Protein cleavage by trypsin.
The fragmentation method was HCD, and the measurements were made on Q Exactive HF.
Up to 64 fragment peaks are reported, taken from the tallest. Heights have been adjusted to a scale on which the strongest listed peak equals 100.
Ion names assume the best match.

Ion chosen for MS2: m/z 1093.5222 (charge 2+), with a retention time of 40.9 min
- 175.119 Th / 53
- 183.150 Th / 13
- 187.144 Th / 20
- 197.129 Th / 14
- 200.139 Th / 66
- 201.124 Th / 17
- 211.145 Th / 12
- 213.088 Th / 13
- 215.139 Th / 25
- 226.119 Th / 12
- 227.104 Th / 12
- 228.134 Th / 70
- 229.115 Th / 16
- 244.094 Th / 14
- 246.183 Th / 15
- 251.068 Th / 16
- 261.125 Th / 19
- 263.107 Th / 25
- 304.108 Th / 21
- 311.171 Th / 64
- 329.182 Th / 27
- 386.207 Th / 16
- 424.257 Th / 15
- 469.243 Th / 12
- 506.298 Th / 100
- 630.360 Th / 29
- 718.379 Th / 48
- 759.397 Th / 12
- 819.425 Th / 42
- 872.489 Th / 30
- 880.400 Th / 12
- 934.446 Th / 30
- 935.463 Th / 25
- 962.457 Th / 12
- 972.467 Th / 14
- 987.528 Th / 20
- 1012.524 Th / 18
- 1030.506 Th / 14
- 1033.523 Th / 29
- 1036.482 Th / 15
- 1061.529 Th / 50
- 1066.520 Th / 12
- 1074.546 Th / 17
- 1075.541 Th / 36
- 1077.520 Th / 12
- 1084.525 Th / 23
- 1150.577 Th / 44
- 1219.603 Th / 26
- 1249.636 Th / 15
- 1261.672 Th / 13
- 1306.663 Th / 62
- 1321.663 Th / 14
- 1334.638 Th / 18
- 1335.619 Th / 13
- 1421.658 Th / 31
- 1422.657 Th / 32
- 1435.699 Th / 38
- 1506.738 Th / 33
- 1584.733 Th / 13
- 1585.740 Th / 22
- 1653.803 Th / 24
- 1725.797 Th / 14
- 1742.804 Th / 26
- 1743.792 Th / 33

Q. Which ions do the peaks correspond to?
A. y1 +R 175.119, y5 630.360, y6 +E 759.397, y7 +L 872.489, y8 +D 987.528, y9 +Y 1150.577, y10 +V 1249.636, y11 +G 1306.663, y12 +E 1435.699, y13 +A 1506.738, y14 +F 1653.803, b2 +AK 200.139, b4 +AD 386.207, b8 880.400, b10 +GV 1036.482, b5-CH4SO 469.243, prec-CH4SO^2+ 1061.529, prec-H2O^2+ 1084.525

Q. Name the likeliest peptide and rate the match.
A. AKADM[Oxidation]FAEGVYDLENEIVR
Certainty: near certain
Other possibilities: nothing close